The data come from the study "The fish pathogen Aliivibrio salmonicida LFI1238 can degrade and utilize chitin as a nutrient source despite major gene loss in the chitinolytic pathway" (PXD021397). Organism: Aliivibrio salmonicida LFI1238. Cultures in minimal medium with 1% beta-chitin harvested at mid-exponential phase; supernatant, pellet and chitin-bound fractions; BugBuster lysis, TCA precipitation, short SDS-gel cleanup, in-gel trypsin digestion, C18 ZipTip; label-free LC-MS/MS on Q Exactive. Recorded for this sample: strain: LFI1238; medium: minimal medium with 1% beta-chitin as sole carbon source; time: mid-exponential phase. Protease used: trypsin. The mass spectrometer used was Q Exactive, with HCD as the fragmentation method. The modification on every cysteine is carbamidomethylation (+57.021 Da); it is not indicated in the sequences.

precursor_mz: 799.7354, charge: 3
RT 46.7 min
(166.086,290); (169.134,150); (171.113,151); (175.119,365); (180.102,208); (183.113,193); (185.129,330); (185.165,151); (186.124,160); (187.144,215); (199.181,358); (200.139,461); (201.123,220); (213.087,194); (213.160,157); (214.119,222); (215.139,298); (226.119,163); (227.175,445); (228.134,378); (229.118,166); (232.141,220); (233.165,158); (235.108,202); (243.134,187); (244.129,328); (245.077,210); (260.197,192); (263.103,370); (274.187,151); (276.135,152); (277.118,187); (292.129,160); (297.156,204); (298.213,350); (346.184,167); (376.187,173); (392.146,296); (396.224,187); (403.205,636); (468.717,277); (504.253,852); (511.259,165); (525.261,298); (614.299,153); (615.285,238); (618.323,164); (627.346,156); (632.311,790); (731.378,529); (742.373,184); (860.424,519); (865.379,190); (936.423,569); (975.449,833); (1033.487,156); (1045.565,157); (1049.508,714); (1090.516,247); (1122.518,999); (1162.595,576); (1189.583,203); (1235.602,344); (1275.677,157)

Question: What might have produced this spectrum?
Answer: ALCDKYNALLIFDEVQTGNGR
Confidence: confident

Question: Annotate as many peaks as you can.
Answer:
175.12: y(1)+
185.13: b(2)+
199.18: LL-CO internal
200.14: VQ-CO internal
201.12: EV-CO internal
227.18: LL internal
228.13: VQ internal
229.12: EV internal
232.14: y(2)+
235.11: FD-CO internal
244.13: DK internal
245.08: DE internal
263.10: FD internal
298.21: ALL internal
346.18: y(3)+
376.19: IFD internal
392.15: FDE internal
403.21: y(4)+
468.72: b(8)++
504.25: y(5)+
525.26: b(9)++
614.30: y(6)-H2O+
615.29: y(6)-NH3+
632.31: y(6)+
731.38: y(7)+
860.42: y(8)+
936.42: b(8)+
975.45: y(9)+
1049.51: b(9)+
1122.52: y(10)+
1162.60: b(10)+
1235.60: y(11)+
1275.68: b(11)+

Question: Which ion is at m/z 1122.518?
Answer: m/z 1122.518 represents y(10)+, namely the last 10 residues (FDEVQTGNGR), charge 1+.

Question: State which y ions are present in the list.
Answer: y1, y2, y3, y4, y5, y6, y7, y8, y9, y10 and y11.